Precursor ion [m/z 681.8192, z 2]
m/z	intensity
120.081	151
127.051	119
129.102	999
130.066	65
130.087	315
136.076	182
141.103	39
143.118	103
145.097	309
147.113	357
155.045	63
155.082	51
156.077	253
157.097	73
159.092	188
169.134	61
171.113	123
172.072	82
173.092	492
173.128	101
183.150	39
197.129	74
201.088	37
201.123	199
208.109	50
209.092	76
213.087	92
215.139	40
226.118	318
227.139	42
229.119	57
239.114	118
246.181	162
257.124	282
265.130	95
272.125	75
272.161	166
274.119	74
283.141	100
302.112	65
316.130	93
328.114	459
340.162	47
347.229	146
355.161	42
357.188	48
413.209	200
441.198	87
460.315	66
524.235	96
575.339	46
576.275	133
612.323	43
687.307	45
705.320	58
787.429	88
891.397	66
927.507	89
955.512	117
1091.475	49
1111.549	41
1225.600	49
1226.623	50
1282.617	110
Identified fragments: 156.077 -> y1 +H, 257.124 -> y2 +T, 413.209 -> y4 +GV, 576.275 -> y5 +Y, 705.320 -> y6 +E, 891.397 -> y7 +W, 1091.475 -> y9 +AE, 173.092 -> b2 +TA, 272.161 -> b3 +V, 239.114 -> y2-H2O, 687.307 -> y6-H2O, 155.082 -> b2-H2O, 145.097 -> a2, 136.076 -> immonium Y, 159.092 -> immonium W
First choice: TAVAEWEYGVTH
Probability: 0.99
Elemental formula: C62H87N15O20
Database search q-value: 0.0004
Observed mass: 1361.624 Da
Peptide ends: one end was not made by the enzyme

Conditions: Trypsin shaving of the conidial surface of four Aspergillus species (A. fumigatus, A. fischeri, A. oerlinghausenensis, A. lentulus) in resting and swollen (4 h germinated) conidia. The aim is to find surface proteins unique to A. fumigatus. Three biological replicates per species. Sample details: material: conidial surface peptides (trypsin shaving); medium: potato dextrose agar. The peptides come from proteins digested with trypsin. Instrument for these spectra: Q Exactive HF.